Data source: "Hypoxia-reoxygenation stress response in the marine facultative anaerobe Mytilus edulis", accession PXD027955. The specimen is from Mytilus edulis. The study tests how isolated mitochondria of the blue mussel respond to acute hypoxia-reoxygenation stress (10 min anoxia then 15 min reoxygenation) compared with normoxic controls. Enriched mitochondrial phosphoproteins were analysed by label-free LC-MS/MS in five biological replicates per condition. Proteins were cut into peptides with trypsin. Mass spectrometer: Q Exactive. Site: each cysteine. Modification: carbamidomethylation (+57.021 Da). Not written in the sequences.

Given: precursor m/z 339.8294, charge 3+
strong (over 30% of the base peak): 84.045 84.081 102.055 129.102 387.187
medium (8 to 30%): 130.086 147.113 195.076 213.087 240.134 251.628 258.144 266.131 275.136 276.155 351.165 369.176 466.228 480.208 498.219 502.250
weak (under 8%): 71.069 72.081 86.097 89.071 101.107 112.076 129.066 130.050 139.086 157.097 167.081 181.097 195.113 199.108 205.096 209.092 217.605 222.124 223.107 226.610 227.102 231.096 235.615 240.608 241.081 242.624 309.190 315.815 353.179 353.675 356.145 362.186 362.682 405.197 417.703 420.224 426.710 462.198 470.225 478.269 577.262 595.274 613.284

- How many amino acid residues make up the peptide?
  Peptide length = 8 residues.

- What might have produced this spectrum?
  EEKEPEEK 0.99

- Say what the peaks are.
  E-H2O immonium = 84.045, K-NH3 immonium = 84.081, K immonium = 101.107, a1 = 102.055, y1-H2O = 129.102, y1-NH3 = 130.086, y1 = 147.113, a2 = 231.096, b2-H2O = 241.081, y4-H2O^2 = 242.624, y4^2 = 251.628, y2-H2O = 258.144, y2 = 276.155, internal EPE = 356.145, b3-H2O = 369.176, b3 = 387.187, y3 = 405.197, b4-H2O = 498.219, y4 = 502.250, b5-H2O = 595.274, b5 = 613.284

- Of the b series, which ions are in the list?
  b3 and b5.

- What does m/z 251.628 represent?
  m/z 251.628 = y4^2; the last 4 residues (PEEK), charge 2+.